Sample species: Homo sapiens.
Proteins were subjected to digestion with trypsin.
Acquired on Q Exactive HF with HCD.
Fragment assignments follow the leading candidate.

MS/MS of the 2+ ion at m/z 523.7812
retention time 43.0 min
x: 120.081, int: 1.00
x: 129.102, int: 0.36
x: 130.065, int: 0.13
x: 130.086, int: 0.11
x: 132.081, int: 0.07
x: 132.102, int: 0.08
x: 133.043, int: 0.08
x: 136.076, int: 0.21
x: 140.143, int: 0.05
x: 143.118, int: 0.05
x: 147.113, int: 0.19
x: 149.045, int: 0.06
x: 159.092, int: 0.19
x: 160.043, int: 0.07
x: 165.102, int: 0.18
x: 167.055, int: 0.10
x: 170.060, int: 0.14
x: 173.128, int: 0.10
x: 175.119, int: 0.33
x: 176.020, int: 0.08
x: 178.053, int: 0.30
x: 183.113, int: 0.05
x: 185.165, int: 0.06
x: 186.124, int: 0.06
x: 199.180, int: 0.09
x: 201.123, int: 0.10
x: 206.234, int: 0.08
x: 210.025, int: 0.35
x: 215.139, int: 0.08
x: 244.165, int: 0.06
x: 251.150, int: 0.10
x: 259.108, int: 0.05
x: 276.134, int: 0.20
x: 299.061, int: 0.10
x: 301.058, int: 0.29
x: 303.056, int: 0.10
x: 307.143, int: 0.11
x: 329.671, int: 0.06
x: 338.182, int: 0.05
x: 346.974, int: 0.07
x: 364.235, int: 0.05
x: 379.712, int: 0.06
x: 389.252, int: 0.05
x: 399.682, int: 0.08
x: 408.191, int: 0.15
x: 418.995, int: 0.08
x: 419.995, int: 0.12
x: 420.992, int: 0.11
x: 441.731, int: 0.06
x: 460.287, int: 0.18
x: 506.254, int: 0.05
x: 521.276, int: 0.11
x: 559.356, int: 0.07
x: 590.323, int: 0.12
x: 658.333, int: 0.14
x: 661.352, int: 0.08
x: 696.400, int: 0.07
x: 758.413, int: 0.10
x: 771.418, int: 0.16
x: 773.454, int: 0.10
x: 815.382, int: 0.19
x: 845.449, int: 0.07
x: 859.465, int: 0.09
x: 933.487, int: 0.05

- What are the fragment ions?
  y1: 147.113
y2: 307.143
y3: 408.191
y4: 521.276
y5: 658.333
y5^2: 329.671
y6: 771.418
b2: 276.134
y1-18: 129.102
y1-17: 130.086
y7-17^2: 441.731
b2-17: 259.108
internal LHL: 364.235
imm F: 120.081
imm C(cam): 133.043

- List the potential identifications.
  FQLHLTC[Carbamidomethyl]K
Reliability: highly likely

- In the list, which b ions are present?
  b2.

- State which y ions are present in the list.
  y1, y2, y3, y4, y5 and y6.

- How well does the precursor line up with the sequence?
  Calculation gives m/z 523.7762, hence an error of +9.5 ppm.